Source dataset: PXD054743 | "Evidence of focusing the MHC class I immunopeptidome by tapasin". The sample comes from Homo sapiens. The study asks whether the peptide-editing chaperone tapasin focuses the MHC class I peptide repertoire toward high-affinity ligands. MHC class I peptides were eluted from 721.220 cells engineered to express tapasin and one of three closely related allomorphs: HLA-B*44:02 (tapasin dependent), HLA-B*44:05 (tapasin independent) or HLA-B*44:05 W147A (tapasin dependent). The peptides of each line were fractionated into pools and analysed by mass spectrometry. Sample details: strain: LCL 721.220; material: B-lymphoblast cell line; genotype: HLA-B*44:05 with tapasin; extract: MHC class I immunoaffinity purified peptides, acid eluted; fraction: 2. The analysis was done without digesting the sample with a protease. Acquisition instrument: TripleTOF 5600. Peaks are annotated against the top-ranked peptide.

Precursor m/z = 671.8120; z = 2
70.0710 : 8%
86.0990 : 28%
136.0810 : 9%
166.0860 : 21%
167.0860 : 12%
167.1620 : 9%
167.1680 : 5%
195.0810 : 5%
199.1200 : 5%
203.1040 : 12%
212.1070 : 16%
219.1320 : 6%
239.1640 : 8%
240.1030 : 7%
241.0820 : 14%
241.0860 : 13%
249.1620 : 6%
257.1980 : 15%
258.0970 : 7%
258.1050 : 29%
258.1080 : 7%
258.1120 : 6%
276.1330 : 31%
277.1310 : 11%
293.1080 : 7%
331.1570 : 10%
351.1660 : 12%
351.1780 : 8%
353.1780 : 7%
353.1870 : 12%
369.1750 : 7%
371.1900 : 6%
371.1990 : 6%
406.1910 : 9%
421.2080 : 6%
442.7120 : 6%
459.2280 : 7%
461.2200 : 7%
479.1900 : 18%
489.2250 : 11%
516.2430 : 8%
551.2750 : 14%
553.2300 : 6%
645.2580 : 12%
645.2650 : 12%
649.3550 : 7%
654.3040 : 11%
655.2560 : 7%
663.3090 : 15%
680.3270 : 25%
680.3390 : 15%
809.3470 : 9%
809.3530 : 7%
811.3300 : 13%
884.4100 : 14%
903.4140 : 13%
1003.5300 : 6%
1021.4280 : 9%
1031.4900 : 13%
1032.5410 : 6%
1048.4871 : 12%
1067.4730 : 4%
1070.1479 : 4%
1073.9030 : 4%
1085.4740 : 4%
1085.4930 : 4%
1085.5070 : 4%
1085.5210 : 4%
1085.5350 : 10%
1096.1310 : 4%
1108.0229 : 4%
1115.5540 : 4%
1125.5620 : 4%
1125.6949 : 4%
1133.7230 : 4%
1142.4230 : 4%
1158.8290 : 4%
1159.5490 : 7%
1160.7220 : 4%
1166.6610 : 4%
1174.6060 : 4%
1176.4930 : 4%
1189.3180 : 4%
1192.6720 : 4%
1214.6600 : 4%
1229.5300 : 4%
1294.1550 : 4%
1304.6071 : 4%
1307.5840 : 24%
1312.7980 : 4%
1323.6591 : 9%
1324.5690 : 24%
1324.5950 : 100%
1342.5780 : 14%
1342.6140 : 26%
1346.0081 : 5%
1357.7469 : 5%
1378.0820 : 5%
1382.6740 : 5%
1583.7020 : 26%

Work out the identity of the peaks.
166.0860 [y1], 680.3270 [y5], 809.3530 [y6], 1085.5210 [y8], 258.1080 [b2], 371.1900 [b3], 663.3090 [b5], 276.1330 [y2-H2O], 241.0820 [b2-NH3], 353.1780 [b3-H2O], 516.2430 [b4-H2O], 903.4140 [b7-NH3], 1159.5490 [b9-H2O], 1342.6140 [prec], 86.0990 [imm L/I]

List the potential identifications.
QEIYEKEEQF
Probability correct: 0.99
Other candidates: none close

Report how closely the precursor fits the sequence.
Expected m/z 671.8117; deviation +0.4 ppm.

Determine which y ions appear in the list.
y1, y5, y6 and y8.